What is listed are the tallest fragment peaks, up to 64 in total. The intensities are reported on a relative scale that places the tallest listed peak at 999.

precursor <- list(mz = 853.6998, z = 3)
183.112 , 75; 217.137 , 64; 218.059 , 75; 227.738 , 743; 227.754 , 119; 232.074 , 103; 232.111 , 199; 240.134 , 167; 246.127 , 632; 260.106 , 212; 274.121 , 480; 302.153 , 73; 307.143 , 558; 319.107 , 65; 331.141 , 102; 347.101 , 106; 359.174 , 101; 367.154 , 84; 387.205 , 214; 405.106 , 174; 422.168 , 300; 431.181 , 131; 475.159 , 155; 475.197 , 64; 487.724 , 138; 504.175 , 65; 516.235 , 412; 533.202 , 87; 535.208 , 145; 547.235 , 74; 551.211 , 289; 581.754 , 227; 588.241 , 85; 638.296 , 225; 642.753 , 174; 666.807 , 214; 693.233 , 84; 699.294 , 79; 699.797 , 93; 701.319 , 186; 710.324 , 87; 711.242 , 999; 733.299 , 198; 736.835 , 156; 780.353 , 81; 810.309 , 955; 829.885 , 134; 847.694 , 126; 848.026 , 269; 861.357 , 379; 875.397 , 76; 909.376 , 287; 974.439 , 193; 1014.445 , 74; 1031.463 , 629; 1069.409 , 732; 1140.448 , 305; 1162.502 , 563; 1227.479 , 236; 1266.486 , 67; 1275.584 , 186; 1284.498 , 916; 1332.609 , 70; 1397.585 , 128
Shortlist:
* C[Carbamidomethyl]ILC[Carbamidomethyl]GEQLGMLGSAC[Carbamidomethyl]VVC[Carbamidomethyl]EDC[Carbamidomethyl]K (almost certain)
Modified residues: carbamidomethylation on C1, carbamidomethylation on C4, carbamidomethylation on C15, carbamidomethylation on C18 and carbamidomethylation on C21; Molecular formula: C101H171N29O36S6; Mass error: +0.4 ppm; Intensity explained: 77%; Cleavages seen: 18 of 21; Observed mass: 2558.078 Da
Assigned peaks: 218.059 int(C[Carbamidomethyl]G); 232.074 int(AC[Carbamidomethyl]); 232.111 int(C[Carbamidomethyl]V-CO); 246.127 a2+; 260.106 int(C[Carbamidomethyl]V); 274.121 b2+; 302.153 int(LGM); 307.143 y2+; 319.107 int(SAC[Carbamidomethyl]); 331.141 int(LC[Carbamidomethyl]G); 347.101 int(C[Carbamidomethyl]GE); 359.174 int(C[Carbamidomethyl]VV); 387.205 b3+; 405.106 int(C[Carbamidomethyl]ED); 422.168 y3+; 475.159 int(C[Carbamidomethyl]GEQ); 504.175 int(VC[Carbamidomethyl]ED); 533.202 y4-H2O+; 535.208 y8++; 547.235 b4+; 551.211 y4+; 642.753 y11++; 693.233 y5-H2O+; 699.294 y12++; 699.797 y12++ isotope; 711.242 y5+; 733.299 b6+; 810.309 y6+; 847.694 precursor-H2O+++; 848.026 precursor-NH3+++; 861.357 b7+; 909.376 y7+; 974.439 b8+; 1014.445 b9-NH3+; 1031.463 b9+; 1069.409 y8+; 1140.448 y9+; 1162.502 b10+; 1227.479 y10+; 1266.486 y11-H2O+; 1275.584 b11+; 1284.498 y11+; 1332.609 b12+; 1397.585 y12+

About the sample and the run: Proteins were digested with trypsin. Method used for fragmentation: HCD.